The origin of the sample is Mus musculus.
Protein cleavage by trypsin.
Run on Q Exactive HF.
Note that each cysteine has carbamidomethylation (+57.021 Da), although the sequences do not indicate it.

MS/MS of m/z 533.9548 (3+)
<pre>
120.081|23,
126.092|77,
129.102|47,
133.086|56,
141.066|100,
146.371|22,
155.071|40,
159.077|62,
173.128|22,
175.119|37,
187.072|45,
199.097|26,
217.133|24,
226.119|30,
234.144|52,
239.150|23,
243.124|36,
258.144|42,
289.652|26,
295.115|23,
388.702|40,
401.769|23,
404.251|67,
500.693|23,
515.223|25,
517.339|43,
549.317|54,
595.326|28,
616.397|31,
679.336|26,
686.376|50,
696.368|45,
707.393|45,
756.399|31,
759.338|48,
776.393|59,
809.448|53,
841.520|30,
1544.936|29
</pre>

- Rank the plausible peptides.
  ADDGRPFPQVIK[Acetyl]SK
Match probability: 99%
Also possible: n/a

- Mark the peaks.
  imm F 120.081; imm K(ac)-17 126.092; y1-18 129.102; a2 159.077; b2 187.072; y2 234.144; y3 404.251; b5 515.223; y4 517.339; y5 616.397; y12^2 707.393; y13-17^2 756.399; b7 759.338; y7 841.520

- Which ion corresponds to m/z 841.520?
  m/z 841.520 is y7: the last 7 residues (PQVIKSK), charge 1+.

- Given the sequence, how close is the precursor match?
  A theoretical m/z of 533.9545 puts the error at +0.6 ppm.

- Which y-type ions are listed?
  y2, y3, y4, y5, y7 and y12.